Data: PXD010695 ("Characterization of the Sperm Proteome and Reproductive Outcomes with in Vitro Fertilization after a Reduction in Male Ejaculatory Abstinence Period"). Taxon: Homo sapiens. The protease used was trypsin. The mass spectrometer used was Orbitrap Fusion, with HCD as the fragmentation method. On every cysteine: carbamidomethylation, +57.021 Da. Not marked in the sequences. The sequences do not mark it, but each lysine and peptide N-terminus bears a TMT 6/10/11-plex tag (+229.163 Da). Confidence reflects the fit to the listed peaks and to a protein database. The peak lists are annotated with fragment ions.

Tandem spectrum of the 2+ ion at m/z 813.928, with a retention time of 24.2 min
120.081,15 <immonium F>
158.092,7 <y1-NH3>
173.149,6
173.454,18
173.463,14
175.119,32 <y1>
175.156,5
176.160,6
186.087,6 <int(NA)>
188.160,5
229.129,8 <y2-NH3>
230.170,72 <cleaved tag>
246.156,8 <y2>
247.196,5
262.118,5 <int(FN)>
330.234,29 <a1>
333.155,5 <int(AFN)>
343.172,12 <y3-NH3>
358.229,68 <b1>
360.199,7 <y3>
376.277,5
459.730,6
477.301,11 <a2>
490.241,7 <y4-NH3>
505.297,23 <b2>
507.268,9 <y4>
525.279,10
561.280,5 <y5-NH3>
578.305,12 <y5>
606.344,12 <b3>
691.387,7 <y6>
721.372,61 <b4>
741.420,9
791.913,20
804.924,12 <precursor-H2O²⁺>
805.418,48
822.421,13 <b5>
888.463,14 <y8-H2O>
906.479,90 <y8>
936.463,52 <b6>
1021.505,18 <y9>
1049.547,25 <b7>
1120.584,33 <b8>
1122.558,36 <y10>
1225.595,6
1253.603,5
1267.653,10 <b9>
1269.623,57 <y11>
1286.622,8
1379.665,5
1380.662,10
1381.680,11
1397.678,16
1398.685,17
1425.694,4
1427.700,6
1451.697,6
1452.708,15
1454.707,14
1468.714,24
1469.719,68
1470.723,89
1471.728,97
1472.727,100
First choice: QFTDTNLAFNAR
Match confidence: very strong, 99%
PTMs: only the fixed ones | Elemental formula: C69[13C]4H112N19[15N]O22 | Theoretical neutral mass: 1625.8365 Da | Bonds covered: 11 of 11 | Protein match: Tektin-5 (TEKT5, Q96M29) | Species: Homo sapiens | Measured neutral mass: 1625.841 Da